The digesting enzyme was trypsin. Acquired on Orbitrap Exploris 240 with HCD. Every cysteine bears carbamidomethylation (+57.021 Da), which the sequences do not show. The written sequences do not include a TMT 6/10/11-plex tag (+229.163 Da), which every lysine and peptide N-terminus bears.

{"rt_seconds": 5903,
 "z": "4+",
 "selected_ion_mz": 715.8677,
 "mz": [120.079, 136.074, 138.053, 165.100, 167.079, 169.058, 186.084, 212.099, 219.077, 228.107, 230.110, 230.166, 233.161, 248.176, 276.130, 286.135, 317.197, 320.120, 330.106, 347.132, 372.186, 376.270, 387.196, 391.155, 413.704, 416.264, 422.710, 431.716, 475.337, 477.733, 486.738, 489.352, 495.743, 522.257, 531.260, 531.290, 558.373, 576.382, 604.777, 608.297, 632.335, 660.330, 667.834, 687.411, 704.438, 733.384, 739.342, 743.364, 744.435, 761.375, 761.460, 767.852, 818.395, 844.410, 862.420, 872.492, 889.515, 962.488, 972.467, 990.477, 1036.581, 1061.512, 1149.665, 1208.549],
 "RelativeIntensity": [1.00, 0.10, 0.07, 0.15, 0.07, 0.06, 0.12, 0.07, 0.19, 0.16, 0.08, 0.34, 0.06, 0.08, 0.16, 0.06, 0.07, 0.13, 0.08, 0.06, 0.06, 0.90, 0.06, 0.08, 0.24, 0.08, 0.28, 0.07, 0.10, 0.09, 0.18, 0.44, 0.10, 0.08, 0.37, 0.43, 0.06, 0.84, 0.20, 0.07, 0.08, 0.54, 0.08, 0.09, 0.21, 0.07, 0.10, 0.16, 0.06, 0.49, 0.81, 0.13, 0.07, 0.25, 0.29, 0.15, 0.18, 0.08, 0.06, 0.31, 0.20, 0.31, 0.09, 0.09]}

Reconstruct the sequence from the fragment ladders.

The precursor's neutral mass is 2859.442 Da, given m/z 715.8677 and charge 4+.

y ladder, starting at 19.018 for water plus a proton, read from the C-terminus:
y1 376.270: +357.252 = K(+229.16)
y2 489.352: +113.082 = L/I
y3 576.382: +87.030 = S
y4 704.438: +128.056 = Q
y5 761.460: +57.022 = G
y6 889.515: +128.055 = Q
y7 1036.581: +147.066 = F
y8 1149.665: +113.084 = L/I
How far from the last y ion to MH+? 1710.78 = a gap, not read here

The b series goes from the N-terminus, and its starting value is a proton (1.007):
b1 317.197: +316.190 = S with the terminal +229.16
b2 416.264: +99.067 = V
b3 531.290: +115.026 = D
b4 660.330: +129.040 = E
b5 761.375: +101.045 = T
b6 862.420: +101.045 = T
b7 990.477: +128.057 = Q
b8 1061.512: +71.035 = A
b9 1208.549: +147.037 = M(+15.99)

Across the two ladders, b 1208.549 to the complement of y 1149.665: 503.24 = a gap, not read here

What the steps support is SVDETTQAM(ox)[503.24 Da]LFQGQSLK; they leave the rest open. L = Leu or Ile.

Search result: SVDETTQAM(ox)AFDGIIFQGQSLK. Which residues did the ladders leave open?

503.24: AFDGI, 503.238 by calculation
Whole peptide: calculated 2859.473 Da, measured 2859.442.

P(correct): 99%
Fragment assignments:
immonium F 120.079
QG internal 186.084
TQ-H2O internal 212.099
AM(ox) internal 219.077
TQ internal 230.110
cleaved tag 230.166
FQ internal 276.130
DGI internal 286.135
b1+ 317.197
FDG internal 320.120
QAM(ox) internal 347.132
y1+ 376.270
AFDG internal 391.155
b2+ 416.264
y2+ 489.352
b3+ 531.290
y3-H2O+ 558.373
y3+ 576.382
a4+ 632.335
b4+ 660.330
y4-NH3+ 687.411
y4+ 704.438
a5+ 733.384
b5-H2O+ 743.364
y5-NH3+ 744.435
b5+ 761.375
y5+ 761.460
b6-H2O+ 844.410
b6+ 862.420
y6-NH3+ 872.492
y6+ 889.515
a7+ 962.488
b7-H2O+ 972.467
b7+ 990.477
y7+ 1036.581
b8+ 1061.512
y8+ 1149.665
b9+ 1208.549